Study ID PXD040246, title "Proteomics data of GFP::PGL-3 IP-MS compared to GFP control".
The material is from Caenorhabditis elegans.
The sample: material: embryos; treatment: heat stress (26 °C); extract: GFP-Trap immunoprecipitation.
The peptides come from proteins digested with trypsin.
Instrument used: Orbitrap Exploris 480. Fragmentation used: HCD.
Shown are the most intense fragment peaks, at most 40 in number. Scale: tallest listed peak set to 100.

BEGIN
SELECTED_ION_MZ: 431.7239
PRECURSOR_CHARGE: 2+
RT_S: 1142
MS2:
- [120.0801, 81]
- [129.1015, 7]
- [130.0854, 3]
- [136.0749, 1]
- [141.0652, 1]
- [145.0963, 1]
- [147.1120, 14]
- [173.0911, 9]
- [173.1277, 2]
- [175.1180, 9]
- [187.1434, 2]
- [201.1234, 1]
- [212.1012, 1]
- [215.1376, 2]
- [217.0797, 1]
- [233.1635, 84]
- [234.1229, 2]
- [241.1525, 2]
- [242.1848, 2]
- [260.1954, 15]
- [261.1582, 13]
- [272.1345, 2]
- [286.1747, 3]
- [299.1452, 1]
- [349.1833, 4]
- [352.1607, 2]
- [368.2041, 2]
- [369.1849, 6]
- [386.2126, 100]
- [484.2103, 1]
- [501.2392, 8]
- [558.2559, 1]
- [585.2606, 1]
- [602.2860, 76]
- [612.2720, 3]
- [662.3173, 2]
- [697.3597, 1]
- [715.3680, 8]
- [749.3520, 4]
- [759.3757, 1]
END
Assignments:
- y(1) +R, 175.1180
- y(3) +PN, 386.2126
- y(4) +D, 501.2392
- y(5) +T, 602.2860
- y(6) +I, 715.3680
- b(2) +FI, 261.1582
- y(2)-NH3, 272.1345
- y(3)-H2O, 368.2041
- y(3)-NH3, 369.1849
- y(4)-NH3, 484.2103
- y(5)-NH3, 585.2606
- y(6)-H2O, 697.3597
- y(6)-H2O++, 349.1833
- a(2), 233.1635
- int. IT-CO, 187.1434
- int. PN, 212.1012
- int. IT, 215.1376
- int. TD, 217.0797
- imm(F), 120.0801
Candidates: {"FITDPNR": "secure"}
Modifications: none
Theoretical neutral mass: 861.4345 Da
Precursor mass error: -1.4 ppm
Explained intensity: 84%
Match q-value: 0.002
Species: Caenorhabditis elegans
Precursor neutral mass: 861.433 Da
Order not fixed by the main ion series: P5-N6